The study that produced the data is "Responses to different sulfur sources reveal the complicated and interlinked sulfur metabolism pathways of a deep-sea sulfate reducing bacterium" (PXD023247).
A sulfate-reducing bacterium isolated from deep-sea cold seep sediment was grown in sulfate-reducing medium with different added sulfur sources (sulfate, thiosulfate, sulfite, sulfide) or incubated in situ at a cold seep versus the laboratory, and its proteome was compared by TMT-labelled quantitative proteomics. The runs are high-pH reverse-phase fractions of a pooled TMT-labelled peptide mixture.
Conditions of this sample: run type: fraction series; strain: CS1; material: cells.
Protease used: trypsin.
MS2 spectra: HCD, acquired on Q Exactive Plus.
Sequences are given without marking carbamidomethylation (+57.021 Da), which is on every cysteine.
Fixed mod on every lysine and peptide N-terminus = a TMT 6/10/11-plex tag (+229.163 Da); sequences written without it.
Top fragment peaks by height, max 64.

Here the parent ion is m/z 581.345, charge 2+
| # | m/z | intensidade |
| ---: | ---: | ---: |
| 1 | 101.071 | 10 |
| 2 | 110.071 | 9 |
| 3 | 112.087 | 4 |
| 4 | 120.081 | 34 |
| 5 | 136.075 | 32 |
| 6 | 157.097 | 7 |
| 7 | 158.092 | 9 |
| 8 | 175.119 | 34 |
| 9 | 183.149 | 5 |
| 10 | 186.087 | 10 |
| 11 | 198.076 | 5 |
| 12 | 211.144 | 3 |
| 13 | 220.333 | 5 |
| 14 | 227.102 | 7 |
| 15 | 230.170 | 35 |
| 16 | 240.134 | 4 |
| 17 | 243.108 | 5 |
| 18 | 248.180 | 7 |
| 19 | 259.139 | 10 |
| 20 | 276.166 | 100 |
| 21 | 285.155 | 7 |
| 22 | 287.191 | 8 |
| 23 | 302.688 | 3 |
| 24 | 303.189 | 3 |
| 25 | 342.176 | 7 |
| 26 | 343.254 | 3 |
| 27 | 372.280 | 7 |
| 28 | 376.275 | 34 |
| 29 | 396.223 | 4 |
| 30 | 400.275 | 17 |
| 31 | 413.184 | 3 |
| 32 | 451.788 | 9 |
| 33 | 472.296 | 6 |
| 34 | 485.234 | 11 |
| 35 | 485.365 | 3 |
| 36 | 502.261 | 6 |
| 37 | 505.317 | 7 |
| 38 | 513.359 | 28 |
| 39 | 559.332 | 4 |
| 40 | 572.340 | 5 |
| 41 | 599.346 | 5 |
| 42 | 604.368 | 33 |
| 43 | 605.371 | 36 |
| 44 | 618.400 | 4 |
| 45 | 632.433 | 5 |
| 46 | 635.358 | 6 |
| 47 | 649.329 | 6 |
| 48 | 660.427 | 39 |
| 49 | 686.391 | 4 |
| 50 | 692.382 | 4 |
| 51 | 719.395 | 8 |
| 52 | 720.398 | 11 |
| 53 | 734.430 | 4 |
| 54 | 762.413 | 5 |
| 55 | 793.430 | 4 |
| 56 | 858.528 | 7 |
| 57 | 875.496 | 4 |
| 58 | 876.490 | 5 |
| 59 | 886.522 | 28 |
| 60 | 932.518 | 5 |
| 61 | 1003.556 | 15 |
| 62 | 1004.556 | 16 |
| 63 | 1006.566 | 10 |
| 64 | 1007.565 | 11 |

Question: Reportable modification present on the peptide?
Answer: Modifications to report: none.

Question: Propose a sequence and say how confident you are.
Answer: GLLFPETR
Match probability: 99%
Alternatives: none in contention

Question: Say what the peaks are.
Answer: y2 at 276.166, b4 at 660.427, whole tag at 230.170, y1 at 175.119, F immonium at 120.081, b6 at 886.522, b3 at 513.359, b2 at 400.275, y4-NH3 at 485.234, y2-NH3 at 259.139, y1-NH3 at 158.092, b1 at 287.191, a6 at 858.528, internal PE at 227.102, a2 at 372.280, y4 at 502.261, y5 at 649.329, a4 at 632.433, y6 at 762.413, prec-H2O^2 at 572.340, y7 at 875.496, R-NH3 immonium at 112.087, a3 at 485.365

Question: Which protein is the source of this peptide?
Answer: NUDIX domain-containing protein (E8L03_03905, A0ABX6NC00), residues 177 to 184.